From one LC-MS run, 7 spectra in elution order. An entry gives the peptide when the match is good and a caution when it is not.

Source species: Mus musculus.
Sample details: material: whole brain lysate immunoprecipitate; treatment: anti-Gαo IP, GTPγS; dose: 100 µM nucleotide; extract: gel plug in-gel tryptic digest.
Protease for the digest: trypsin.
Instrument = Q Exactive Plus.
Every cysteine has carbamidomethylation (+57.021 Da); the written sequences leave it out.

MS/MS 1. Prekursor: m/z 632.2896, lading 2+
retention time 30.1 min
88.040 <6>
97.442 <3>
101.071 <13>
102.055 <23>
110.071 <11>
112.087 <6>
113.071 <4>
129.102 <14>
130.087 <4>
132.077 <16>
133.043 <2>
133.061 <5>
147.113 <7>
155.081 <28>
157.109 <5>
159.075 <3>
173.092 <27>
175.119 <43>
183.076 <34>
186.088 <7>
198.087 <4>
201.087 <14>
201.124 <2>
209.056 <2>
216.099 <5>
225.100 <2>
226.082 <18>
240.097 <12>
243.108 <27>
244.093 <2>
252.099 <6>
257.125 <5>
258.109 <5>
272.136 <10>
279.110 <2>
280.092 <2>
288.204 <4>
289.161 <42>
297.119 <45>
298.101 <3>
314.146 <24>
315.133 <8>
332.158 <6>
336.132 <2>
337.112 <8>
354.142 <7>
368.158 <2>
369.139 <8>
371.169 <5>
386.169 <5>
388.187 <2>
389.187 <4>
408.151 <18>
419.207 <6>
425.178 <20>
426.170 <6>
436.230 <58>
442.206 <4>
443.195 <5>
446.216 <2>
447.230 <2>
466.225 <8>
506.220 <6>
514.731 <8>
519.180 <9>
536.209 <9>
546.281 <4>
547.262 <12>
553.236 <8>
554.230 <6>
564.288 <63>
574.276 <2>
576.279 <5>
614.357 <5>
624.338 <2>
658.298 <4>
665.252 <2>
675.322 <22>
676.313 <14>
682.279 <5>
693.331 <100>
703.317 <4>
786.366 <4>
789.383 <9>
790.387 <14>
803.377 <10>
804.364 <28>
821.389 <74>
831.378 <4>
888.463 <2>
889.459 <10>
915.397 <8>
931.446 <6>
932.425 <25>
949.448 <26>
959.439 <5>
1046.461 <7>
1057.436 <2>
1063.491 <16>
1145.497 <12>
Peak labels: y1 (175.12), y2 (289.16), y3 (436.23), y4 (564.29), y5 (693.33), y6 (821.39), y7 (949.45), y8 (1063.49), b2 (201.09), b3 (315.13), y1-H2O (157.11), y2-NH3 (272.14), y3-NH3 (419.21), y4-H2O (546.28), y4-NH3 (547.26), y6-NH3 (804.36), y7-NH3 (932.43), y8-NH3 (1046.46), b2-H2O (183.08), b3-H2O (297.12), b3-NH3 (298.10), b4-H2O (425.18), b5-H2O (553.24), b6-H2O (682.28), a1 (102.06), a2 (173.09), int(AN) (186.09), int(NQ) (243.11), int(QQ) (257.13), int(QQ(deam)) (258.11), int(ANQ) (314.15), int(NQQ) (371.17), int(QQQ(deam)) (386.17), int(ANQQ) (442.21), immonium Q (101.07), immonium R-NH3 (112.09)
Call: EANQQQ(deam)QFNR
Confidence: 99%
Also possible: none
Share of listed intensity explained: 65%
Source protein: Spectrin alpha chain, non-erythrocytic 1 (Sptan1, P16546)

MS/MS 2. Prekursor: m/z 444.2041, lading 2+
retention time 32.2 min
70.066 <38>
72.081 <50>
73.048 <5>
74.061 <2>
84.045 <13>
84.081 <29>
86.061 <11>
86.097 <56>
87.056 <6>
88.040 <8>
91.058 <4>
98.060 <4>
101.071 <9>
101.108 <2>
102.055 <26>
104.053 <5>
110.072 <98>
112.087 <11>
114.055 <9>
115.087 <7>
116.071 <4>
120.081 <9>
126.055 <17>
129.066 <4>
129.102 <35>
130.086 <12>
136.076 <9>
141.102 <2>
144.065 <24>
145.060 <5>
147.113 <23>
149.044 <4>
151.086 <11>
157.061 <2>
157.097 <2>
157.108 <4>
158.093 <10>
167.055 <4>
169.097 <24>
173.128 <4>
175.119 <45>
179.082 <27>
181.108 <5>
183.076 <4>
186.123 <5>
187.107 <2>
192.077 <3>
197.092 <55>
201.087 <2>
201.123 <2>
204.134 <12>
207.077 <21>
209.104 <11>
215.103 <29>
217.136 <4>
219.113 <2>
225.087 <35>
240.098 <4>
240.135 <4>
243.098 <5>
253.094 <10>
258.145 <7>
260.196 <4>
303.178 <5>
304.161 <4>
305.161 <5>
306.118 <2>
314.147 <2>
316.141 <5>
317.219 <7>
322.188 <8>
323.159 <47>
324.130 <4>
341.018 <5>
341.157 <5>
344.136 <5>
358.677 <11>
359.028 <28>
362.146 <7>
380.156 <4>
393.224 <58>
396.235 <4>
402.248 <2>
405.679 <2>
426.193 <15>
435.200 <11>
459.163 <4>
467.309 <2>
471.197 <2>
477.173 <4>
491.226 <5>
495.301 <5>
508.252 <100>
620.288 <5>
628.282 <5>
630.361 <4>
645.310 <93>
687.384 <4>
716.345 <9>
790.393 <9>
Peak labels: y1 (175.12), y2 (322.19), y3 (393.22), y4 (508.25), y5 (645.31), y5^2+ (323.16), y6 (716.35), y6^2+ (358.68), b2 (243.10), b3 (380.16), y1-H2O (157.11), y1-NH3 (158.09), y2-NH3 (305.16), y4-NH3 (491.23), y5-NH3 (628.28), b2-H2O (225.09), b3-H2O (362.15), b4-H2O (477.17), a1 (144.07), a2 (215.10), p-H2O^2+ (435.20), int(AH-CO) (181.11), int(AH) (209.10), int(AF) (219.11), int(HD) (253.09), int(AHD) (324.13), int(HDAF) (471.20), immonium E-H2O (84.05), immonium D (88.04), immonium E (102.06), immonium H (110.07), immonium R-NH3 (112.09), immonium F (120.08)
Call: (ac)-EAHDAFR
Confidence: 85%
Also possible: none
Share of listed intensity explained: 51%
Source protein: Spectrin alpha chain, non-erythrocytic 1 (Sptan1, P16546)

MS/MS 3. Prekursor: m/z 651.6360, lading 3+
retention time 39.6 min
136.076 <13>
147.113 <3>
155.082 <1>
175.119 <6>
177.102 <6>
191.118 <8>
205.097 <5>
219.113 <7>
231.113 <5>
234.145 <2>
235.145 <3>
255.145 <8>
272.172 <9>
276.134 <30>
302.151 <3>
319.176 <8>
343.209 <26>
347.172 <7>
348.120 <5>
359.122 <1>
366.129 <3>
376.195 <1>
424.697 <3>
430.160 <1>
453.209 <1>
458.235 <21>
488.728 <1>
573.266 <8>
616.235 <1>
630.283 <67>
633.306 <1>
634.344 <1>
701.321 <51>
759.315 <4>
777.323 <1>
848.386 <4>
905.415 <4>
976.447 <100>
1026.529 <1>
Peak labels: no assignments
Call: no peptide assigned

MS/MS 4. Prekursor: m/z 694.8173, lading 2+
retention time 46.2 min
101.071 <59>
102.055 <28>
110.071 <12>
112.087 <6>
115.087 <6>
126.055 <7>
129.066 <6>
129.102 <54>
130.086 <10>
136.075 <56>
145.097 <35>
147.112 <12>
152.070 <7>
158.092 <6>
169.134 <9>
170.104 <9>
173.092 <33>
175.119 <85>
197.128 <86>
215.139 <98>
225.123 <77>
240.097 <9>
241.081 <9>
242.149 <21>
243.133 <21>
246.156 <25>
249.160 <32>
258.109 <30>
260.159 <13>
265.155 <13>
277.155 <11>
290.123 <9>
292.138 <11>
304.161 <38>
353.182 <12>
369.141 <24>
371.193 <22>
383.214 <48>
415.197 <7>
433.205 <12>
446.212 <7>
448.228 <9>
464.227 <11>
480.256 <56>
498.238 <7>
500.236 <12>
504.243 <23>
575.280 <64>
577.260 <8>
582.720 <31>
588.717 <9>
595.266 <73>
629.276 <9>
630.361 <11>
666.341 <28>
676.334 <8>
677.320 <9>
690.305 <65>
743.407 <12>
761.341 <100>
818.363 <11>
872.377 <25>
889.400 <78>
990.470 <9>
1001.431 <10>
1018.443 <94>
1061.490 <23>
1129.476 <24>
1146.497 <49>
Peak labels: y1 (175.12), y2 (304.16), y3 (433.21), y4 (504.24), y5 (575.28), y6 (690.31), y7 (761.34), y8 (889.40), y9 (1018.44), y10 (1146.50), b2 (243.13), b3 (371.19), b4 (500.24), y1-NH3 (158.09), y3-H2O (415.20), y8-NH3 (872.38), y10-NH3 (1129.48), b2-H2O (225.12), b3-H2O (353.18), a1 (102.06), a2 (215.14), int(QE-H2O) (240.10), int(LQ) (242.15), int(QE) (258.11), immonium Q (101.07), immonium R-NH3 (112.09)
Call: (ac)-SLQEQADAAEER
Confidence: 85%
Also possible: none
Share of listed intensity explained: 55%
Source protein: Tropomyosin 1, alpha (Tpm1, E9Q455)

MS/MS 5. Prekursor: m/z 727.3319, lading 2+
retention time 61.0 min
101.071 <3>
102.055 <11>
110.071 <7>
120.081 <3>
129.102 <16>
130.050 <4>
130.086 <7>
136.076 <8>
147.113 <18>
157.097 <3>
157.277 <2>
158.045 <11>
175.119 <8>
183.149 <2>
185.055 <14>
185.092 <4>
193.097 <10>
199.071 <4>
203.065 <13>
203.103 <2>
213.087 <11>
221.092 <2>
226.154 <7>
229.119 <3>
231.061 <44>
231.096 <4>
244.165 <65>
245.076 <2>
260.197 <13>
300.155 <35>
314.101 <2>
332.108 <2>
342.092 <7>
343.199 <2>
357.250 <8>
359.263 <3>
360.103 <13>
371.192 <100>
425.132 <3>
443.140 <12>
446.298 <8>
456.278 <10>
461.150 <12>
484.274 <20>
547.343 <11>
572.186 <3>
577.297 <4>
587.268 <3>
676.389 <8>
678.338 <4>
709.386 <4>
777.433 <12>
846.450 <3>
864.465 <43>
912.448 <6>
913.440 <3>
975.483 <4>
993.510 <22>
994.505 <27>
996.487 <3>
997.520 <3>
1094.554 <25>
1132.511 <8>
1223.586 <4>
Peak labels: y1 (147.11), y2 (260.20), y3 (359.26), y4 (446.30), y5 (547.34), y6 (676.39), y7 (777.43), y8 (864.47), y9 (993.51), y10 (1094.55), y11 (1223.59), b2 (231.06), b3 (360.10), b4 (461.15), y1-H2O (129.10), y1-NH3 (130.09), y8-H2O (846.45), b3-H2O (342.09), b4-H2O (443.14), b5-H2O (572.19), a2 (203.07), a3 (332.11), immonium E (102.06), y9 iso1 (994.51)
Call: N(deam)DETESTETSVLK
Confidence: 98%
Also possible: none
Share of listed intensity explained: 46%
Source protein: Ankyrin-2 (Ank2, Q8C8R3)

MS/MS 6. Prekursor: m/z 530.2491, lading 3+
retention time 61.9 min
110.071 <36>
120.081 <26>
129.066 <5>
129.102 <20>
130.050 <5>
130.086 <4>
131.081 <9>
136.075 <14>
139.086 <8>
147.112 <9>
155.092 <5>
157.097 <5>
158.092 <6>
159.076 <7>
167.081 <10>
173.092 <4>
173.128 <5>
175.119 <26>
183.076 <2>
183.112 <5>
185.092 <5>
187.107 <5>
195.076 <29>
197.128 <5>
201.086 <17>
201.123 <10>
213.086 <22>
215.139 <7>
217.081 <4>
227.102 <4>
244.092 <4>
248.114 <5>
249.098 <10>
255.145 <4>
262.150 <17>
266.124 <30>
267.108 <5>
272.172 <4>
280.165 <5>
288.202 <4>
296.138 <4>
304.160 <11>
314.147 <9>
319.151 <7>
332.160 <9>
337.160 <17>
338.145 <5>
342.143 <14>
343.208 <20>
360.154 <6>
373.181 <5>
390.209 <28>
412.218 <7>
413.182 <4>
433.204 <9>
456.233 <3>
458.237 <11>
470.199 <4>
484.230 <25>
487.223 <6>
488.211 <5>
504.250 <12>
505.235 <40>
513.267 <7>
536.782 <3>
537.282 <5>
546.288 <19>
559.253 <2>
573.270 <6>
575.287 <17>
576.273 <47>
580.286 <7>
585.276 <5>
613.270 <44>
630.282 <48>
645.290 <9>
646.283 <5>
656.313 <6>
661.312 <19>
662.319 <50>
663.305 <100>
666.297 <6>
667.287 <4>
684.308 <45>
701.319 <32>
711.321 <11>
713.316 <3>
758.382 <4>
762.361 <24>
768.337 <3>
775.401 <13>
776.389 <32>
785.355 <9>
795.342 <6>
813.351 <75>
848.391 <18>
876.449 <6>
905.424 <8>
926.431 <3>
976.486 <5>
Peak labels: y1 (175.12), y2 (262.15), y3 (390.21), y4 (505.24), y5 (576.27), y6 (663.31), y7 (776.39), y8 (905.42), b2 (266.12), b3 (337.16), b4 (484.23), b5 (613.27), b6 (684.31), b7 (813.35), b8 (926.43), y1-NH3 (158.09), y3-NH3 (373.18), y4-H2O (487.22), y4-NH3 (488.21), y6-H2O (645.29), y6-NH3 (646.28), y7-H2O (758.38), b2-H2O (248.11), b2-NH3 (249.10), b3-H2O (319.15), b6-H2O (666.30), b6-NH3 (667.29), b7-H2O (795.34), a4 (456.23), a5 (585.28), a6 (656.31), a7 (785.36), int(SA-CO) (131.08), int(SA) (159.08), int(EA-CO) (173.09), int(LS-CO) (173.13), int(EA-H2O) (183.08), int(LS-H2O) (183.11), int(EA) (201.09), int(LS) (201.12), int(N(deam)Q) (244.09), immonium H (110.07), immonium F (120.08)
Call: HQAFEAELSAN(deam)QSR
Confidence: 95%
Also possible: none
Share of listed intensity explained: 55%
Source protein: Spectrin alpha chain, non-erythrocytic 1 (Sptan1, P16546)

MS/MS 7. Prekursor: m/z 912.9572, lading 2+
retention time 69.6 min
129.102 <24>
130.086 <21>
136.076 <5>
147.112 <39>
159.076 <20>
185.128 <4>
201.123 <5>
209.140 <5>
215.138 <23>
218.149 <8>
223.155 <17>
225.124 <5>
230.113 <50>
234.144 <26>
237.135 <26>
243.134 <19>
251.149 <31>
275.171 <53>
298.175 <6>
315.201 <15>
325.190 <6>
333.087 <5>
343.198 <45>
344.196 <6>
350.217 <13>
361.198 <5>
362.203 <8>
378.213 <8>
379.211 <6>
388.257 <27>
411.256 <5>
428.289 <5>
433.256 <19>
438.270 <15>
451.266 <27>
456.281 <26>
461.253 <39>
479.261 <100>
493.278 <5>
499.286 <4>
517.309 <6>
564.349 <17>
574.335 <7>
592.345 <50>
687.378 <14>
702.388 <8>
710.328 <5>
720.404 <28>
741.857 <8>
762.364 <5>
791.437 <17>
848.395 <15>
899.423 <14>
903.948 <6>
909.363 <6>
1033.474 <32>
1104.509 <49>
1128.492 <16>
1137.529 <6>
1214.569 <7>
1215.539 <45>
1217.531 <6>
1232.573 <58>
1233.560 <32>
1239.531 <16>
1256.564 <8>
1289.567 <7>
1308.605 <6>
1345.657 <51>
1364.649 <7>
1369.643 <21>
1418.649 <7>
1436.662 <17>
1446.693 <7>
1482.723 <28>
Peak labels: y1 (147.11), y2 (234.14), y3 (362.20), y7 (762.36), y8 (899.42), y10 (1128.49), y11 (1256.56), y12 (1369.64), y13 (1482.72), y13^2+ (741.86), b2 (159.08), b3 (230.11), b4 (343.20), b5 (456.28), b13 (1364.65), y1-H2O (129.10), y1-NH3 (130.09), y3-H2O (344.20), y11-NH3 (1239.53), b4-H2O (325.19), b5-H2O (438.27), b12-NH3 (1232.57), b14-NH3 (1446.69), a4 (315.20), a5 (428.29), p-H2O^2+ (903.95)
Call: SAALLLQNDHN(deam)ADVQSK
Confidence: 95%
Also possible: none
Share of listed intensity explained: 36%
Source protein: Ankyrin-2 (Ank2, Q8C8R3)